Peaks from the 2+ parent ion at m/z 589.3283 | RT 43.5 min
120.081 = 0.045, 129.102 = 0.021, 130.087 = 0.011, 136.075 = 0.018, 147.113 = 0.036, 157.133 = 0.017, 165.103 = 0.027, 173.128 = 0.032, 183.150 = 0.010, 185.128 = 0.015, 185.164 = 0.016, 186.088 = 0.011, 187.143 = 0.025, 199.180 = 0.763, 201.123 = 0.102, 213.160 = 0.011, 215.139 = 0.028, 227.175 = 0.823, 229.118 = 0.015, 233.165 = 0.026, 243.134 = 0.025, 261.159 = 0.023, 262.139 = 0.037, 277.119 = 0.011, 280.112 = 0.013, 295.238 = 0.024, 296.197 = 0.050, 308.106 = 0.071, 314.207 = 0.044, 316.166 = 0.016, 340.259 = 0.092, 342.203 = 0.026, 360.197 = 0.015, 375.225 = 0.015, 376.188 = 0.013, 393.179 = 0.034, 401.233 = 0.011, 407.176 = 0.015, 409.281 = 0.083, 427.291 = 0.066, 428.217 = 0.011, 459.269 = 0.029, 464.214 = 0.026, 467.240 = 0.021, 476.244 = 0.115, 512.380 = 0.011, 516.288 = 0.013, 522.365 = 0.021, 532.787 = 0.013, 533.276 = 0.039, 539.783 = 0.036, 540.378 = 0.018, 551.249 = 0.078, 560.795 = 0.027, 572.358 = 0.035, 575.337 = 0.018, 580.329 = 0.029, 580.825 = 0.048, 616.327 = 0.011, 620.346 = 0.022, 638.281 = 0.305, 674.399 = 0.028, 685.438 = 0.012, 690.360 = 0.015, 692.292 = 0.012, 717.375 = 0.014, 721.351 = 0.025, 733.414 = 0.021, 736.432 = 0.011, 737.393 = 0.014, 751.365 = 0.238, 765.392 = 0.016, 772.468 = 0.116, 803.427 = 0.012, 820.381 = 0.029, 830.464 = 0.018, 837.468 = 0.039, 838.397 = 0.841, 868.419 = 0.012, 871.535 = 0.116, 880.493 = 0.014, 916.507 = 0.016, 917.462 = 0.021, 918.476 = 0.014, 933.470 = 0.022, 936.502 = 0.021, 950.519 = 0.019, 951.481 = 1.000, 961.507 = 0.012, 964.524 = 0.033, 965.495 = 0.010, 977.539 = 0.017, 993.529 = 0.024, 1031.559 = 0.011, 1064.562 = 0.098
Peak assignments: y1 = 147.113 | y2 = 262.139 | y3 = 393.179 | y4 = 464.214 | y5 = 551.249 | y6 = 638.281 | y7 = 751.365 | y7^2 = 376.188 | y8 = 838.397 | y9 = 951.481 | y9^2 = 476.244 | y10 = 1064.562 | y10^2 = 532.787 | b2 = 227.175 | b3 = 340.259 | b4 = 427.291 | b5 = 540.378 | y1-H2O = 129.102 | y1-NH3 = 130.087 | y8-H2O = 820.381 | y9-H2O = 933.470 | y9-H2O^2 = 467.240 | b4-H2O = 409.281 | b5-H2O = 522.365 | a2 = 199.180 | a5 = 512.380 | parent-H2O^2 = 580.329 | internal IS-CO = 173.128 | internal IS = 201.123 | internal LIS-H2O = 296.197 | internal LIS = 314.207
Interpretation: LLISLSSAMDK
Confidence: firm
Modified residues: none
Chemical formula: C51H92N12O17S
Precursor error: -0.3 ppm
Cleavages seen: 10 of 10

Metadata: Sample details: run type: standard. Tandem mass spectra were obtained by HCD. No biological sample was used; the peptides were synthesised.